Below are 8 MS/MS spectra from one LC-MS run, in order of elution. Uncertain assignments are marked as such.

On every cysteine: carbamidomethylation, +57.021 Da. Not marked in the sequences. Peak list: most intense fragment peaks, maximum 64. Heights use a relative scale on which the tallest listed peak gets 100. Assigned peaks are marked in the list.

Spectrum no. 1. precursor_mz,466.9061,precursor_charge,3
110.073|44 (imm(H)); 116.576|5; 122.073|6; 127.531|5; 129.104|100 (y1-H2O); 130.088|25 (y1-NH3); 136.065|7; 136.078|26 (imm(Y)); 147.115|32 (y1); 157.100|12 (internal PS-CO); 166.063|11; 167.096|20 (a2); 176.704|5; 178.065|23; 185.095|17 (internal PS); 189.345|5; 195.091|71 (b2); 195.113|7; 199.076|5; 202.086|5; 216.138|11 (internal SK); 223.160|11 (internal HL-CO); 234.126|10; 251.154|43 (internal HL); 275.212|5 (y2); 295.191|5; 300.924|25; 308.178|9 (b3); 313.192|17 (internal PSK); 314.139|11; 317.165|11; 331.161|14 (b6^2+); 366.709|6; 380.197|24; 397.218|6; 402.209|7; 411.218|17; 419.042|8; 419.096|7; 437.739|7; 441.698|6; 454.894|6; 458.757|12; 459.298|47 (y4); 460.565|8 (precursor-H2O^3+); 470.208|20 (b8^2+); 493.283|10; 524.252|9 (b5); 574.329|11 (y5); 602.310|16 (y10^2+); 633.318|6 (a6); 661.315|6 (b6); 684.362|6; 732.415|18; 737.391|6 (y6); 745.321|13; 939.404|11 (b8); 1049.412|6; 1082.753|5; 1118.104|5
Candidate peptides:
* GHLTDHYDPSKK as its M+1 isotope	confident
Mods: none
Chemical formula: C61H92N18O20
Calculated monoisotopic mass: 1396.6735 Da
Share of listed intensity explained: 65%
Residues the ladder does not order: G1-H2, T4-D5, P9-S10

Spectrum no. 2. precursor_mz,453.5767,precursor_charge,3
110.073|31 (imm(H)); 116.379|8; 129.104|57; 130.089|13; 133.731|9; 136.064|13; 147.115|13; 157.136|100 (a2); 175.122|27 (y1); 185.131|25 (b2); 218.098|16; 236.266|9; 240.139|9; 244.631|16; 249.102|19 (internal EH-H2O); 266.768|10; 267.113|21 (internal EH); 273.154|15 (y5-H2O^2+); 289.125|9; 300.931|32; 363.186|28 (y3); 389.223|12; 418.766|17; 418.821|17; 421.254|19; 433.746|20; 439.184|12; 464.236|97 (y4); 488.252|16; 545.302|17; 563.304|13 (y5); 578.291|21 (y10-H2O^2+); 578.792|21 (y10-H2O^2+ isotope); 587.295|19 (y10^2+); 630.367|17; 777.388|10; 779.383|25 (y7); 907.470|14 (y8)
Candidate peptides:
* AIEHKDTVTMGR as its M+1 isotope	confident
Mods: none
Chemical formula: C56H96N18O19S
Calculated monoisotopic mass: 1356.6820 Da
Share of listed intensity explained: 56%
Residues the ladder does not order: A1-I2, E3-H4, D6-T7, M10-G11

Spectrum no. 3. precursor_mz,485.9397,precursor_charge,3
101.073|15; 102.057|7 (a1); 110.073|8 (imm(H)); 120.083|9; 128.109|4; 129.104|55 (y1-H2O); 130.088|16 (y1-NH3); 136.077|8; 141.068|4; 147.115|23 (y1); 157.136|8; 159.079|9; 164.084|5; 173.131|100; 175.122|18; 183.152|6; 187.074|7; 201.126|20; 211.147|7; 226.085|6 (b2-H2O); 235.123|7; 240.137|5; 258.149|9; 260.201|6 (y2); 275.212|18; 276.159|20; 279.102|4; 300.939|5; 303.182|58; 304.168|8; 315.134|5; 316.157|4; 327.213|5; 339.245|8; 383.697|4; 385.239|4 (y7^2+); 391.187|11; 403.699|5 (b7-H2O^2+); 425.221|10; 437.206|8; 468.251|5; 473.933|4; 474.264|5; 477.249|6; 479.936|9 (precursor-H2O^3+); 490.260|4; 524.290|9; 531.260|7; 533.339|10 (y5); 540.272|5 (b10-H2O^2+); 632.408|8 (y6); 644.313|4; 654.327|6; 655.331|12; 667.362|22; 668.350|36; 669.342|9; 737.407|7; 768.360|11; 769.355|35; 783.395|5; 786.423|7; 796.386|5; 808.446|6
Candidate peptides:
* ENTVKN[+0.9840]HVSSVLK	likely
* EN[+0.9840]TVKNHVSSVLK	unlikely

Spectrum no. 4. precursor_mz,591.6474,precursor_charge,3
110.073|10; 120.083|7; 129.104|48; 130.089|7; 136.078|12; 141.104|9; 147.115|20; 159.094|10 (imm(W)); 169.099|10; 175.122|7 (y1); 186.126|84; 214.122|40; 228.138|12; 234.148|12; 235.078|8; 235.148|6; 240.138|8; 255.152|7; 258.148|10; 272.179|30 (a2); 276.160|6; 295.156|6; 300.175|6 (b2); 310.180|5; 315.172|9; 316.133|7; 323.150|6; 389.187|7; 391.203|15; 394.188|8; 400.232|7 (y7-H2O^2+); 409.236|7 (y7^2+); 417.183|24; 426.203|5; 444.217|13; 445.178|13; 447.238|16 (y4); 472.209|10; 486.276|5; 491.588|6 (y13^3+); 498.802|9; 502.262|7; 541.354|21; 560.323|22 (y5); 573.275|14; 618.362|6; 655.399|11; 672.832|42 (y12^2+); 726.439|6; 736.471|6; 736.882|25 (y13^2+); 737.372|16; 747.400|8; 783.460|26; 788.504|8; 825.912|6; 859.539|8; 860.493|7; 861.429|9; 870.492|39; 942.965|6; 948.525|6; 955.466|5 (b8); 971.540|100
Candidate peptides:
* WIKPEDADEKLASNR as its M+1 isotope	confident
Mods: none
Chemical formula: C77H122N22O26
Calculated monoisotopic mass: 1770.8901 Da
Share of listed intensity explained: 19%
Protein's organism: Brochothrix thermosphacta
Residues the ladder does not order: W1-I2, P4-D8, E9-K10, A12-N14

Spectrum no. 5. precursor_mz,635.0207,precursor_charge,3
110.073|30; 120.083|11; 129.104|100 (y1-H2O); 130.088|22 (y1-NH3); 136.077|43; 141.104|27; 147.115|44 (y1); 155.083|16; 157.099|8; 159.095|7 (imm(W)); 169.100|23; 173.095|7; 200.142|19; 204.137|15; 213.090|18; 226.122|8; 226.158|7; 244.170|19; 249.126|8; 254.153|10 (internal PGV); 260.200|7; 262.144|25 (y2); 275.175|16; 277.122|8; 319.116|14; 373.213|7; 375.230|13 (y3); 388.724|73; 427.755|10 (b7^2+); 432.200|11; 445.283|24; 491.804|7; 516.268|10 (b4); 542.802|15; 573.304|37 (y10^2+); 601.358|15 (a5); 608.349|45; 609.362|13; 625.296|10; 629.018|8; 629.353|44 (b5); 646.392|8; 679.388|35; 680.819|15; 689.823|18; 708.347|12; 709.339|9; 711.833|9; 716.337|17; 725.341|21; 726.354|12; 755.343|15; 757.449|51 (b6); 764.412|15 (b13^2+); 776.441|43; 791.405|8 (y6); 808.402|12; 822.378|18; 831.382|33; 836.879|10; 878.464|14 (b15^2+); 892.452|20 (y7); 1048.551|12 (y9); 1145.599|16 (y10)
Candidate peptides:
* LRDMIKPGVTTWEIDK as its M+1 isotope	confident
Mods: none
Chemical formula: C85H140N22O25S
Calculated monoisotopic mass: 1901.0081 Da
Share of listed intensity explained: 37%
Protein's organism: Brochothrix thermosphacta
Residues the ladder does not order: L1-M4, G8-V9, T11-E13

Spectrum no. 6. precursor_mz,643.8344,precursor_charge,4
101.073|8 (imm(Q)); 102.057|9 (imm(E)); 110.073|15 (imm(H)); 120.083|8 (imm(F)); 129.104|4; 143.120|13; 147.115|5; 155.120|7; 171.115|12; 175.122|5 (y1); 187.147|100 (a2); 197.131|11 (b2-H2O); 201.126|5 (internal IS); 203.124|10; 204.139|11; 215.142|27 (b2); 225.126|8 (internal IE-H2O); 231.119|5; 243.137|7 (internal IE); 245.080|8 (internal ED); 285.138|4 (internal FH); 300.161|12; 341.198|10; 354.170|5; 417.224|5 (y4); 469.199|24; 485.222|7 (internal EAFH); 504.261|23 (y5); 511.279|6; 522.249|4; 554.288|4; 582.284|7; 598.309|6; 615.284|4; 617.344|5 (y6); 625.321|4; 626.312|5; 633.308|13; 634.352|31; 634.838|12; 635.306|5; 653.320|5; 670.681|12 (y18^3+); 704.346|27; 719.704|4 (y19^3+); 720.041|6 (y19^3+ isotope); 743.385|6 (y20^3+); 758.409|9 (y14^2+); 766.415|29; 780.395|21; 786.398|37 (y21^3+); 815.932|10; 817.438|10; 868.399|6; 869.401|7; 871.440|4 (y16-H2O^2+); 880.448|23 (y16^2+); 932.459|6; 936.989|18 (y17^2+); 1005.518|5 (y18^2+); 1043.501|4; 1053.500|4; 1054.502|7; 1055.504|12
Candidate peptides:
* TIEAFHIEDTSERLPSQISGGQR as its M+1 isotope	confident
Mods: none
Chemical formula: C109H175N33O39
Calculated monoisotopic mass: 2570.2725 Da
Share of listed intensity explained: 51%
Protein's organism: Brochothrix thermosphacta
Residues the ladder does not order: T1-I2, E8-D9, T10-Q17, G20-Q22

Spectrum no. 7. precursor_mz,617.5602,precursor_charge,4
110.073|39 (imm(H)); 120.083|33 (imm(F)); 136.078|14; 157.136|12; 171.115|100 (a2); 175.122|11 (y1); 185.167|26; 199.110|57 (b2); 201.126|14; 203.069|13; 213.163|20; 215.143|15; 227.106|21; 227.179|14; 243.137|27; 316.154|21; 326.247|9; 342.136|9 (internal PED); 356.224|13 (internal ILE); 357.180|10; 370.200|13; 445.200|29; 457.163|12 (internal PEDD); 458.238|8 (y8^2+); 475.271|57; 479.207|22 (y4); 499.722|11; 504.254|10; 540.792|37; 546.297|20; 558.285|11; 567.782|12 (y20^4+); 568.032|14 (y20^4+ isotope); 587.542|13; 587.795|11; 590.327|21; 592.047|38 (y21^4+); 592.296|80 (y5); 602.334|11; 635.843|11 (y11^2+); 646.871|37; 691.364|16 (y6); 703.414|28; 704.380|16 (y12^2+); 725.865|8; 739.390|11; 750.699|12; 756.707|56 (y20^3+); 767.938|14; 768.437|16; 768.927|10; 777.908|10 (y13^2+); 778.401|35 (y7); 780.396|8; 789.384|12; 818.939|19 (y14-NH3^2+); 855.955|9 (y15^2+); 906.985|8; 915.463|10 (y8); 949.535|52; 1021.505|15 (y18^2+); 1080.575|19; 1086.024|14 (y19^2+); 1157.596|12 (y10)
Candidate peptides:
* TPPEDDTGVFHILEHSVLCGSR as its M+1 isotope	confident
Mods: only the fixed ones
Chemical formula: C106H164N30O36S
Calculated monoisotopic mass: 2465.1645 Da
Share of listed intensity explained: 49%
Residues the ladder does not order: D5-T7, G8-V9, L13-E14, C19-S21

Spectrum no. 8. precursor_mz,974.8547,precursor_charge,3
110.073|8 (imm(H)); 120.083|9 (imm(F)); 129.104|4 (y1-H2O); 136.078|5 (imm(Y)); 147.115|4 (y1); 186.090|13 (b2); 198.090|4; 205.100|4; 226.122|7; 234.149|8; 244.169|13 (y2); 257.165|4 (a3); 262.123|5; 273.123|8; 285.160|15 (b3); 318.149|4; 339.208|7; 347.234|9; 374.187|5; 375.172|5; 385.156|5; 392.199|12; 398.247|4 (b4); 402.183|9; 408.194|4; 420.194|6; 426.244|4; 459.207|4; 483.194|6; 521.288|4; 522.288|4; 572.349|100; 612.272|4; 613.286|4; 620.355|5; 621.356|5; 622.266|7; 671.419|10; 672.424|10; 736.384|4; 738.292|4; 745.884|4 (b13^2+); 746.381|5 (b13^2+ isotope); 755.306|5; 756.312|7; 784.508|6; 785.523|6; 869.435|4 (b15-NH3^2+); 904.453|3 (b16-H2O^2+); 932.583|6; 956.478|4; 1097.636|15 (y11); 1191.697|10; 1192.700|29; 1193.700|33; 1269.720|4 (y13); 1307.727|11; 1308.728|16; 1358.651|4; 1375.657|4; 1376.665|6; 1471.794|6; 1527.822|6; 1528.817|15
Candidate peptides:
* [+43.0058]-AAVLNDLHFESLHYTAPGTDLTVGLPK	possible

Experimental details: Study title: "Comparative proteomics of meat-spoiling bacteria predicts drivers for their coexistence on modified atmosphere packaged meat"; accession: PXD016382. Recorded for this sample: material: bacterial cells; medium: meat simulation medium; time: exponential growth phase. The protease here was trypsin. The mass spectrometer used was Q Exactive HF-X, with HCD as the fragmentation method.